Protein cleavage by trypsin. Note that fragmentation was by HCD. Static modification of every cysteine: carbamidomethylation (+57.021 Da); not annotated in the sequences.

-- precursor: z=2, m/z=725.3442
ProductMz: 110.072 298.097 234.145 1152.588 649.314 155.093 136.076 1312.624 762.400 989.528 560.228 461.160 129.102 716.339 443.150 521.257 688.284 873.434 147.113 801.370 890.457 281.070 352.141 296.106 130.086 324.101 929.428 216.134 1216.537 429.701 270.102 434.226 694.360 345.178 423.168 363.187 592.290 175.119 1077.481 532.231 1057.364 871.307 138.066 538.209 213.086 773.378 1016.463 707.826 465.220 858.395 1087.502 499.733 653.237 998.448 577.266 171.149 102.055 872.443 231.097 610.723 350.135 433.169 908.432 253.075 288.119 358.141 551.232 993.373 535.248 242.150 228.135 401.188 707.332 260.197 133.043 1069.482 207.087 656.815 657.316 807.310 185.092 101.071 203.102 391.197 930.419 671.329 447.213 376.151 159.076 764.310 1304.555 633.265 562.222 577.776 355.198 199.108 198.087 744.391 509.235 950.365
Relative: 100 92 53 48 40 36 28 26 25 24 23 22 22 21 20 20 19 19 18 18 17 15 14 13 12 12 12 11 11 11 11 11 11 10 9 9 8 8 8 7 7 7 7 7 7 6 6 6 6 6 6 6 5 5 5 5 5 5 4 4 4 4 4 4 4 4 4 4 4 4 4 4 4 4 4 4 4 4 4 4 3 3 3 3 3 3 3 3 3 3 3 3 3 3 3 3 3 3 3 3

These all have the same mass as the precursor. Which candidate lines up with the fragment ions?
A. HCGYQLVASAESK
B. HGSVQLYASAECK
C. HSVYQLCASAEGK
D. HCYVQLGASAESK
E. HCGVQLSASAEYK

(D)
b and y ions matched to peaks: 17 for A, 5 for B, 3 for C, 26 for D and 5 for E.

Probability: 0.99
Explained peaks:
147.11,y1
234.15,y2
363.19,y3
434.23,y4
521.26,y5
592.29,y6
649.31,y7
762.40,y8
890.46,y9
989.53,y10
1152.59,y11
1312.62,y12
656.82,y12^2
298.10,b2
461.16,b3
560.23,b4
688.28,b5
801.37,b6
401.19,b6^2
858.40,b7
429.70,b7^2
929.43,b8
465.22,b8^2
1016.46,b9
1087.50,b10
1216.54,b11
129.10,y1-H2O
130.09,y1-NH3
216.13,y2-H2O
345.18,y3-H2O
744.39,y8-H2O
872.44,y9-H2O
873.43,y9-NH3
443.15,b3-H2O
998.45,b9-H2O
499.73,b9-H2O^2
1069.48,b10-H2O
535.25,b10-H2O^2
270.10,a2
433.17,a3
532.23,a4
773.38,a6
716.34,precursor-H2O^2
159.08,AS internal
228.14,VQ internal
242.15,QL internal
288.12,SAE internal
296.11,CY-CO internal
324.10,CY internal
391.20,YVQ internal
423.17,CYV internal
551.23,CYVQ internal
101.07,imm Q
102.06,imm E
110.07,imm H
133.04,imm C(cam)
136.08,imm Y
657.32,y12^2 13C